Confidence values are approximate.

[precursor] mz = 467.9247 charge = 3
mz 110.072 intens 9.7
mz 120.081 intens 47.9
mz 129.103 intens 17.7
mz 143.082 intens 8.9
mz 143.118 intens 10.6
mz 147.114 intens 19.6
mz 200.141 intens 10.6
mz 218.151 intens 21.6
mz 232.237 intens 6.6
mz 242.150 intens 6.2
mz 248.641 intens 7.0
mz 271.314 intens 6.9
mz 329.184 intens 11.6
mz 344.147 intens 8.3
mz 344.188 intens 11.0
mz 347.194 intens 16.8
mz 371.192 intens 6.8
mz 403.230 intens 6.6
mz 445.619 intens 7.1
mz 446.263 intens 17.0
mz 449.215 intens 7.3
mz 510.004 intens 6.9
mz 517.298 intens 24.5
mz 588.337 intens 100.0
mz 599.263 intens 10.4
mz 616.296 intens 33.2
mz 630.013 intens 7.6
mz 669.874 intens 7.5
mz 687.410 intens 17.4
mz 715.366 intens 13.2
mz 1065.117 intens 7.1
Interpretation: (carb)-VTKEDVVAAVEAK (0.45); else VTK(carb)EDVVAAVEAK (0.40)
From protein: Dihydrolipoyllysine-residue succinyltransferase component of 2-oxoglutarate dehydrogenase complex (sucB, Q9I3D2) | Species: Pseudomonas aeruginosa | Neutral mass: 1400.752 Da
Marked peaks (first sequence):
129.103  y1-18
143.082  b1
147.114  y1
200.141  y2-18
218.151  y2
242.150  int VAA
329.184  y3-18
344.147  int EDV
344.188  y10^3
347.194  y3
371.192  int AAVE
446.263  y4
517.298  y5
588.337  y6
616.296  b5
687.410  y7
715.366  b6

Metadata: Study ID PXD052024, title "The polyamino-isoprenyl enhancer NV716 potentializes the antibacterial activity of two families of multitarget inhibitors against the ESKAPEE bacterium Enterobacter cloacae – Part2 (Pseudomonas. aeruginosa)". Sample species: Pseudomonas aeruginosa BWHPSA046. enzyme=trypsin. Instrument | Q Exactive Plus. The software merged each recognised isotope cluster into one peak at charge 1.